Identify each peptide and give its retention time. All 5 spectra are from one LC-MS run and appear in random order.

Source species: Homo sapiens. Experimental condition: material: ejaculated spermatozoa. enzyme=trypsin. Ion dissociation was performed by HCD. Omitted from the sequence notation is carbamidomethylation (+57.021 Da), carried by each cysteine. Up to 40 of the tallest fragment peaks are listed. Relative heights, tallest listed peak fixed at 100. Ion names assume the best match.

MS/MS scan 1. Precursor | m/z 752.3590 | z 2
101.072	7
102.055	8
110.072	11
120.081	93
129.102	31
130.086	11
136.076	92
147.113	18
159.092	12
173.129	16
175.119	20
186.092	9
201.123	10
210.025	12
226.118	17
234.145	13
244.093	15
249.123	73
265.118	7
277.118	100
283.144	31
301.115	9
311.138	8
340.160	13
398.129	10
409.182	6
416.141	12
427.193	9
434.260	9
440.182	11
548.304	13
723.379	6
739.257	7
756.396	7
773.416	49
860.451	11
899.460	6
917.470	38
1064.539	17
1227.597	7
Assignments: 147.11 y1 +K, 234.15 y2 +S, 434.26 y4 +SL, 548.30 y5 +N, 773.42 y7 +PQ, 860.45 y8 +S, 917.47 y9 +G, 1064.54 y10 +F, 1227.60 y11 +Y, 277.12 b2 +FE, 440.18 b3 +Y, 129.10 y1-H2O, 130.09 y1-NH3, 756.40 y7-NH3, 899.46 y9-H2O, 249.12 a2, 173.13 internal SL-CO, 201.12 internal SL, 226.12 internal PQ, 283.14 internal YF-CO, 311.14 internal YF, 340.16 internal PQN, 427.19 internal SPQN, 101.07 immonium Q, 102.06 immonium E, 120.08 immonium F, 136.08 immonium Y
Assignment: FEYFGSPQNSLSK (0.99)
Elution time: 35.0 minutes

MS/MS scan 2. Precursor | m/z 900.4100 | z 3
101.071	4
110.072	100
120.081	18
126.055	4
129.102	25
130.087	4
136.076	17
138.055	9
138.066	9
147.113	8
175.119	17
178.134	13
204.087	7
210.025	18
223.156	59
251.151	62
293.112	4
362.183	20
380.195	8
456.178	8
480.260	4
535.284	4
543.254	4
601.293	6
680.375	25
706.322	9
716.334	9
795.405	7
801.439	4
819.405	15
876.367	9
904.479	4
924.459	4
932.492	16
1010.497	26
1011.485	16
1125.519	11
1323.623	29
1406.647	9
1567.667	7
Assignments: 175.12 y1 +R, 480.26 y4 +FAS, 680.38 y6 +SL, 795.41 y7 +D, 1010.50 y9 +SQ, 1125.52 y10 +D, 1323.62 y12 +PT, 251.15 b2 +HL, 380.20 b3 +E, 543.25 b4 +Y, 706.32 b5 +Y, 819.41 b6 +L, 932.49 b7 +L, 535.28 b8++ +H, 362.18 b3-H2O, 223.16 a2, 293.11 internal EY, 456.18 internal EYY, 101.07 immonium Q, 110.07 immonium H, 120.08 immonium F, 136.08 immonium Y
Assignment: HLEYYLLHCM[+15.9949]PTDSQDSLFASR (0.99)
Elution time: 40.8 minutes

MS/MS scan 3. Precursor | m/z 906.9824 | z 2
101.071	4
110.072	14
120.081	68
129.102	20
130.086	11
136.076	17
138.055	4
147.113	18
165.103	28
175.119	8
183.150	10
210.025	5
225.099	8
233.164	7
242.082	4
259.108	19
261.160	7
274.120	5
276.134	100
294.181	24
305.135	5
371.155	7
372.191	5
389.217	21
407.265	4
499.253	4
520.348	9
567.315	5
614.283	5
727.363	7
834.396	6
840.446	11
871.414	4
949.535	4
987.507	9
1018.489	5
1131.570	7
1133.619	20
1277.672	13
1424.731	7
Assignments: 147.11 y1 +K, 294.18 y2 +F, 407.27 y3 +L, 520.35 y4 +L, 949.54 y8, 1133.62 y10 +PS, 567.32 y10++, 1277.67 y12 +GS, 1424.73 y13 +F, 276.13 b2 +FQ, 389.22 b3 +L, 129.10 y1-H2O, 130.09 y1-NH3, 259.11 b2-NH3, 372.19 b3-NH3, 233.16 internal LF-CO, 261.16 internal LF, 371.16 internal PSGQ[+0.9840], 499.25 internal PSGQ[+0.9840]K, 101.07 immonium Q, 120.08 immonium F
Assignment: FQLFGSPSGQ[+0.9840]KDLLFK (0.99)
Elution time: 48.3 minutes

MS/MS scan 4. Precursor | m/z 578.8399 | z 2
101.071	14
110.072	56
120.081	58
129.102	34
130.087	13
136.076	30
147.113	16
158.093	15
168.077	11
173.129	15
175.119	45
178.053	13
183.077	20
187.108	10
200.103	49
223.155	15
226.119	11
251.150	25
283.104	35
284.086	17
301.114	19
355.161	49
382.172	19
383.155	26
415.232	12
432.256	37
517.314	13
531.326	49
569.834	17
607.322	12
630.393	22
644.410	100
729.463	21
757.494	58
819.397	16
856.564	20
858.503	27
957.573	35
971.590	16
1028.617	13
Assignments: 175.12 y1 +R, 432.26 y4 +SGI, 531.33 y5 +V, 644.41 y6 +L, 757.49 y7 +I, 856.56 y8 +V, 971.59 y9 +D, 1028.62 y10 +G, 301.11 b3 +QGD, 415.23 y4-NH3, 168.08 b2-H2O, 283.10 b3-H2O, 284.09 b3-NH3, 382.17 b4-H2O, 383.16 b4-NH3, 101.07 a1, 158.09 a2, 569.83 parent-H2O++, 187.11 internal VS
Assignment: QGDVILVSGIR (0.99)
Elution time: 35.3 minutes

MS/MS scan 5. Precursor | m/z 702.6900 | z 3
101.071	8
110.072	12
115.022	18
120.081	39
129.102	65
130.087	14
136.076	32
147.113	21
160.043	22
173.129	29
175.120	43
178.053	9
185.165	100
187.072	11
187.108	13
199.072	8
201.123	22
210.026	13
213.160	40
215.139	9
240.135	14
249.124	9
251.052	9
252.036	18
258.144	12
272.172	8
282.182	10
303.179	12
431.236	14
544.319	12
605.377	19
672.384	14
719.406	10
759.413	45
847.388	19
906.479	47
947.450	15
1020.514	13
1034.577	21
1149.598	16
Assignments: 175.12 y1 +R, 303.18 y2 +Q, 431.24 y3 +Q, 544.32 y4 +L, 672.38 y5 +Q, 759.41 y6 +S, 906.48 y7 +F, 1034.58 y8 +K, 1149.60 y9 +D, 847.39 y14++, 947.45 y16++ +SL, 213.16 b2 +IV, 282.18 b3-H2O, 185.17 a2, 173.13 internal SL-CO, 187.07 internal GE, 187.11 internal VS, 201.12 internal SL, 240.14 internal SLG-H2O, 258.14 internal SLG, 101.07 immonium Q, 120.08 immonium F
Assignment: IVSLGEDDQDKFSQLQQR (0.99)
Elution time: 32.5 minutes